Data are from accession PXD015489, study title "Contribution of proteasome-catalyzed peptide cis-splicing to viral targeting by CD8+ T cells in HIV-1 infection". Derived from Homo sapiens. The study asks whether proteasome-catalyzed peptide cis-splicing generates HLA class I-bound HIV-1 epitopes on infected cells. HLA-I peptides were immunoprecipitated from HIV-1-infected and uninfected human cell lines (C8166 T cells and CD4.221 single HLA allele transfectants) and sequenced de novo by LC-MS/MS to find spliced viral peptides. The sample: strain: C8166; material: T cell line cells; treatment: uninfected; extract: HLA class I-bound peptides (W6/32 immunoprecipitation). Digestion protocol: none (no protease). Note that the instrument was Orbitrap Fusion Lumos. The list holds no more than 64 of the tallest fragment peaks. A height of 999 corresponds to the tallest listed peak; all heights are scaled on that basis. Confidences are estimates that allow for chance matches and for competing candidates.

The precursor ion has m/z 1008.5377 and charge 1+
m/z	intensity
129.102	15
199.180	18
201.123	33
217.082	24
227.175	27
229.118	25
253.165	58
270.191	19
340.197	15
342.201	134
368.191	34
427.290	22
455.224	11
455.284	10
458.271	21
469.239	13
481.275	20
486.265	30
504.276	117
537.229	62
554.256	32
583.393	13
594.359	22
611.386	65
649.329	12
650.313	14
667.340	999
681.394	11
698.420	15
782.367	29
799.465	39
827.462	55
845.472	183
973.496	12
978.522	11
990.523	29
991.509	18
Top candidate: LLDIRSEY [99%]
Theoretical neutral mass: 1007.5288 Da | Explained intensity: 78% | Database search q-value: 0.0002 | Taxon: Homo sapiens | Measured neutral mass: 1007.530 Da | Residues whose order the peaks leave open: none
Peak assignments:
- 554.256: y4
- 667.340: y5
- 782.367: y6
- 227.175: b2
- 342.201: b3
- 455.284: b4
- 611.386: b5
- 698.420: b6
- 827.462: b7
- 537.229: y4-NH3
- 649.329: y5-H2O
- 650.313: y5-NH3
- 594.359: b5-NH3
- 681.394: b6-NH3
- 199.180: a2
- 427.290: a4
- 583.393: a5
- 799.465: a7
- 990.523: parent-H2O
- 991.509: parent-NH3
- 201.123: int. LD-CO
- 217.082: int. SE
- 229.118: int. LD
- 270.191: int. IR
- 486.265: int. IRSE